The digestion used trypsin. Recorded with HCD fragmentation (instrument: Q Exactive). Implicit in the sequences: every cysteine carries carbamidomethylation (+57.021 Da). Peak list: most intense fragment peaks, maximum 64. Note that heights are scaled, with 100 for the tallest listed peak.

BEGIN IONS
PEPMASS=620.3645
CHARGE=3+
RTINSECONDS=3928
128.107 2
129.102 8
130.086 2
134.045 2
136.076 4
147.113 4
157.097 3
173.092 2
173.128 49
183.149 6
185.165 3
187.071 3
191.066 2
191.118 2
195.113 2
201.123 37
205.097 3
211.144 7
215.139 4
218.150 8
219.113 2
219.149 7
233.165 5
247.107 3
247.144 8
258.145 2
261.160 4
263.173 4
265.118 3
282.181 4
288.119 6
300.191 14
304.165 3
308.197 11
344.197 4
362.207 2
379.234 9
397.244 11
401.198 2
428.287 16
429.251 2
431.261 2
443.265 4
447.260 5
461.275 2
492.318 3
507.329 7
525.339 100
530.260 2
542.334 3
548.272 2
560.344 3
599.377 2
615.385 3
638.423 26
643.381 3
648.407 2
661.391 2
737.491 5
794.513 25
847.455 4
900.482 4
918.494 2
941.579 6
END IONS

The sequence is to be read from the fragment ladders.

Precursor neutral mass is 1858.072 Da (m/z 620.3645, charge state 3+).

Series: y; read from: C-terminus; start: water plus a proton (19.018):
y1 147.113: +128.095 = K
y2 218.150: +71.037 = A
y4 428.287: +210.137 = perhaps L/I + P (order unknown)
y5 525.339: +97.052 = P
y6 638.423: +113.084 = L/I
y7 737.491: +99.068 = V
y8 794.513: +57.022 = G
y9 941.579: +147.066 = F
Subtracting the last y ion from MH+: 917.50 = an unread stretch

b series, reading in from the N-terminus, initial value a proton (1.007):
b2 201.123: +200.116 = perhaps L/I + S, or T + V (order unknown)
b3 300.191: +99.068 = V
b4 447.260: +147.069 = F
b5 560.344: +113.084 = L/I
b6 661.391: +101.047 = T
b 847.455: +186.064 = perhaps W, or A + D, or E + G (order unknown)
b 918.494: +71.039 = A

Partial sequence: <200.116>VFLT<186.064>AFGVLP<210.137>AK. Leu and Ile weigh the same, so both are written L.

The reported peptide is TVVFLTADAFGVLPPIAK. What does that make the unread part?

200.116: TV, 200.116 by calculation
186.064: AD, 186.064 by calculation
210.137: PI, 210.137 by calculation
Total: 1858.060 Da calculated, 1858.072 Da from the precursor.

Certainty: very high, 99%
Ion assignments: 129.102: y1-H2O | 130.086: y1-NH3 | 147.113: y1 | 157.097: GV internal | 173.092: TA internal | 173.128: a2 | 183.149: LP-CO internal | 187.071: AD internal | 191.118: AF-CO internal | 195.113: PP internal | 201.123: b2 | 205.097: FG internal | 211.144: LP internal | 215.139: LT internal | 218.150: y2 | 219.113: AF internal | 219.149: VF-CO internal | 233.165: FL-CO internal | 247.144: VF internal | 261.160: FL internal | 263.173: y5++ | 282.181: b3-H2O | 288.119: TAD internal | 300.191: b3 | 304.165: FGV internal | 308.197: LPP internal | 344.197: FLT-H2O internal | 362.207: FLT internal | 379.234: PPIA internal | 428.287: y4 | 429.251: b4-H2O | 447.260: b4 | 461.275: VFLT internal | 525.339: y5 | 542.334: b5-H2O | 560.344: b5 | 638.423: y6 | 643.381: b6-H2O | 661.391: b6 | 737.491: y7 | 794.513: y8 | 847.455: b8 | 900.482: b9-H2O | 918.494: b9 | 941.579: y9